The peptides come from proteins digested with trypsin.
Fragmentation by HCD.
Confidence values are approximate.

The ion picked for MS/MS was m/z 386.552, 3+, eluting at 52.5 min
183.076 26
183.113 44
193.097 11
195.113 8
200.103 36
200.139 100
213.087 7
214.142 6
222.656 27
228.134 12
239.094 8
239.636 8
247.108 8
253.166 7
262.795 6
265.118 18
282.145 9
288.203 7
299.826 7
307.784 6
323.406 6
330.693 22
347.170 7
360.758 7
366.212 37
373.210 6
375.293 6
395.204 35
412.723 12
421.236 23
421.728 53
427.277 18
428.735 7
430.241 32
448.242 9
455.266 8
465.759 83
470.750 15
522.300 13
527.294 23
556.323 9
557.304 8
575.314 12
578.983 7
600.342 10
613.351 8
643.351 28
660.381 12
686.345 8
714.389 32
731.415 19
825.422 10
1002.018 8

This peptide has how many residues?
10 residues long.

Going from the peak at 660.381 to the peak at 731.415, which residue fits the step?
The gap equals 71.034 and corresponds to alanine (A), which has a residue mass of 71.037.

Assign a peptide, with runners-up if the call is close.
NLAQASEIRR [very high]

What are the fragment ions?
200.139  a2
465.759  y8++
421.728  y7-NH3++
366.212  y6++
200.103  AQ internal
430.241  y7++
714.389  y6-NH3
643.351  y5-NH3
222.656  y3++
421.236  y7-H2O++
330.693  y5++
731.415  y6
427.277  y3-NH3
522.300  y9++
660.381  y5
228.134  b2
282.145  b3-NH3
556.323  y4-NH3
214.142  y3-NH3++

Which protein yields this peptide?
NADH:ubiquinone reductase (non-electrogenic) (ndh, Q8KFF8), residues 125 to 134.

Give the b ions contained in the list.
b2.

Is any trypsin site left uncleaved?
After R9; 1 in total.

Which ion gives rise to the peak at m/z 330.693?
m/z 330.693 is labelled y5++, which refers to the last 5 residues (SEIRR), charge 2+.